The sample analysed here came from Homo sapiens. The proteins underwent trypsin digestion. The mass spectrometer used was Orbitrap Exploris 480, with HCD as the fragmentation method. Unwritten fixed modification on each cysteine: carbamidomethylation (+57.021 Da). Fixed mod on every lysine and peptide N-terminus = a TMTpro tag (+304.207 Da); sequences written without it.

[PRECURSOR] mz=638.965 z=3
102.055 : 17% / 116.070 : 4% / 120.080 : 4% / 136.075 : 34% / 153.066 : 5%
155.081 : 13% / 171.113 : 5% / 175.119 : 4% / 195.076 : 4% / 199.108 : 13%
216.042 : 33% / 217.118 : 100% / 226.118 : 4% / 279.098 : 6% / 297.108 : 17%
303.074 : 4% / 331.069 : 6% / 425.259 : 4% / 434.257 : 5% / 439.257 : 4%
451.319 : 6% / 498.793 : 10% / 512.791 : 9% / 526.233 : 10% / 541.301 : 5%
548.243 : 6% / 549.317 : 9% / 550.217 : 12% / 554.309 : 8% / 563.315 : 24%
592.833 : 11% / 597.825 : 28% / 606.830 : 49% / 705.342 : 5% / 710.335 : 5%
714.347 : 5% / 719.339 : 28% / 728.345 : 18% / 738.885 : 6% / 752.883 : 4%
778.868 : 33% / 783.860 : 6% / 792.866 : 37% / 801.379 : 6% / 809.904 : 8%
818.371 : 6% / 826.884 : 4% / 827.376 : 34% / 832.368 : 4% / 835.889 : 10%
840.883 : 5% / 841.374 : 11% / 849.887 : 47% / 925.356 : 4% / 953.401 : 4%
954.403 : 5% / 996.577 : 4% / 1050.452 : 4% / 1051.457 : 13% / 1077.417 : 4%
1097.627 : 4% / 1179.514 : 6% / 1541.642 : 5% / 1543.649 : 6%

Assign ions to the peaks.
102.055 = y1-H2O, 120.080 = imm. F, 136.075 = imm. Y, 199.108 = y2-H2O, 216.042 = imm. Y(ph), 217.118 = y2, 303.074 = int SY[Phospho]-CO, 331.069 = int SY[Phospho], 434.257 = b1, 439.257 = b5^2, 512.791 = b6^2, 554.309 = b7-H2O^2, 563.315 = b7^2, 597.825 = b8-H2O^2, 606.830 = b8^2, 719.339 = b9-H2O^2, 728.345 = b9^2, 783.860 = b10-H2O^2, 792.866 = b10^2, 840.883 = b11-H2O^2, 841.374 = b11-NH3^2, 849.887 = b11^2

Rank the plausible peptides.
- ERLSSFTSY[Phospho]ENPT, highly likely, 90%

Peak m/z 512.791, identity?
The peak at m/z 512.791 belongs to b6^2, i.e. the first 6 residues (ERLSSF), charge 2+.

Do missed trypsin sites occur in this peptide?
Uncut after R2; total 1.